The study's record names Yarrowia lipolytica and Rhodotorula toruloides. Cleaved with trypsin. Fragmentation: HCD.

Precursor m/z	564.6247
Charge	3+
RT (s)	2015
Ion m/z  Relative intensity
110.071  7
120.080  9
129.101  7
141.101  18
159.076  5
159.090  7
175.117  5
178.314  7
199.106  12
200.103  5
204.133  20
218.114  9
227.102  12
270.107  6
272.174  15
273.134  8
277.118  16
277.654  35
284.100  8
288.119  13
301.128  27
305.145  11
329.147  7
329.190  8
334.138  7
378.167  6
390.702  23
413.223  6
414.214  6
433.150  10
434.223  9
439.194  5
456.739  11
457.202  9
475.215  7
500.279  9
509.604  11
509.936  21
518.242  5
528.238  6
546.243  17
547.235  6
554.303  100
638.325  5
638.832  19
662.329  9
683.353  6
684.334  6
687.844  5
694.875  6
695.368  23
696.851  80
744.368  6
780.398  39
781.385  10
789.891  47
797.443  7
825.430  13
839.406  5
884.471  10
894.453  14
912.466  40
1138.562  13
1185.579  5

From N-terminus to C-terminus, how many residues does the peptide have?
15 residues long.

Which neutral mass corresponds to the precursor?
Neutral mass: 1690.852 Da; formula: (m/z − 1.00728) × 3.

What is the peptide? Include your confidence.
LWNRPSASPEPQGPR, almost certain, 99%

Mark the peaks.
159.076 internal SA, 159.090 imm. W, 175.117 y1, 199.106 internal PE-CO, 227.102 internal PE, 272.174 y2, 273.134 internal WN-CO, 277.654 y5 2+, 301.128 internal WN, 329.190 y3, 390.702 y7 2+, 413.223 b7 2+, 414.214 b3, 434.223 y8 2+, 456.739 b8 2+, 554.303 y5, 683.353 y6, 687.844 y13-H2O 2+, 696.851 y13 2+, 780.398 y7, 781.385 y14-NH3 2+, 789.891 y14 2+, 797.443 a7, 825.430 b7, 884.471 a8, 894.453 b8-H2O, 912.466 b8, 1138.562 b10

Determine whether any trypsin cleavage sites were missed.
None were missed.

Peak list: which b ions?
b3, b7, b8 and b10.

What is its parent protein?
Proteophosphoglycan ppg4 (AAT19DRAFT_12011, A0A2T0AF23, Rhodotorula toruloides), residues 802 to 816; number of other genes with the same peptide: 1.